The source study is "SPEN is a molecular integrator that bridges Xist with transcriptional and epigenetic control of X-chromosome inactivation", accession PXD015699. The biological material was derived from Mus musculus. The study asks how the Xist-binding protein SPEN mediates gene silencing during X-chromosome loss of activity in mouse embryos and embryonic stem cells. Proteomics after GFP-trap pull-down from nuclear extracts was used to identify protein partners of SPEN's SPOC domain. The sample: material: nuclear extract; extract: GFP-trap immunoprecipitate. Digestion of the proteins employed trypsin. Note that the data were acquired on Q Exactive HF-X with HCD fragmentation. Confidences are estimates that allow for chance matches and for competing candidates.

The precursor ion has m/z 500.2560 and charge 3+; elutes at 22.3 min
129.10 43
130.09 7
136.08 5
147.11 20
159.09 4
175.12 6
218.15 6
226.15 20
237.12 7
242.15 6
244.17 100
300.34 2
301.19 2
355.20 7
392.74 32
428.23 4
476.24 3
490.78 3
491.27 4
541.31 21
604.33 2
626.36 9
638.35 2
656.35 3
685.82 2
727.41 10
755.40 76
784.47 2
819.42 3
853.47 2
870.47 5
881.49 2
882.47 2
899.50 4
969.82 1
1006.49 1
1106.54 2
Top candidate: KTYTWNTKEEAK
Est. probability: 0.90
Modifications: none
Elemental formula: C67H103N17O22
Precursor mass error: -0.1 ppm
Matched intensity: 23%
Cleavages seen: 7 of 11
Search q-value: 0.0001
Species: Mus musculus
Observed mass: 1497.746 Da
Order taken from the database: T2-Y3, T4-W5, N6-T7
Explained peaks:
m/z 129.10: y(1)-H2O+
m/z 147.11: y(1)+
m/z 130.09: y(1)-NH3+
m/z 218.15: y(2)+
m/z 136.08: imm Y
m/z 159.09: imm W
m/z 819.42: y(7)+
m/z 476.24: y(4)+
m/z 604.33: y(5)+
m/z 1106.54: y(9)+
m/z 685.82: y(11)++
m/z 1006.49: b(8)-NH3+